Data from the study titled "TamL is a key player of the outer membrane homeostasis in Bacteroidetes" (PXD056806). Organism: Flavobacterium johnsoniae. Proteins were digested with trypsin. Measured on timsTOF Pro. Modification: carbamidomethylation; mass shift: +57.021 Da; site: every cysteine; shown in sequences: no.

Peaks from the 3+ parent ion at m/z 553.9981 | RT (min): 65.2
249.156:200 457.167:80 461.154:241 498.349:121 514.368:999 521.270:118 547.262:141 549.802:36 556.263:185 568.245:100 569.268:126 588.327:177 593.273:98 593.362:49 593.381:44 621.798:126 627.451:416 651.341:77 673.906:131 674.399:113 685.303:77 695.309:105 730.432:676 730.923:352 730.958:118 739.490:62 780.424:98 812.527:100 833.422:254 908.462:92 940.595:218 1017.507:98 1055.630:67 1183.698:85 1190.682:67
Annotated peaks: 514.368 -> y4 | 627.451 -> y5 +I | 812.527 -> y7 +GQ | 940.595 -> y8 +Q | 1055.630 -> y9 +D | 1183.698 -> y10 +K | 673.906 -> y11^2+ +Y | 730.432 -> y12^2+ +I | 588.327 -> b5-NH3
Potential peptides:
- SIIYKDQGQILLLR: very high, 99%
Formula: C76H130N20O21
Bond coverage: 8 of 13
Neutral mass: 1658.972 Da
Residues the ladder does not order: S1-I2, G8-Q9, L11-R14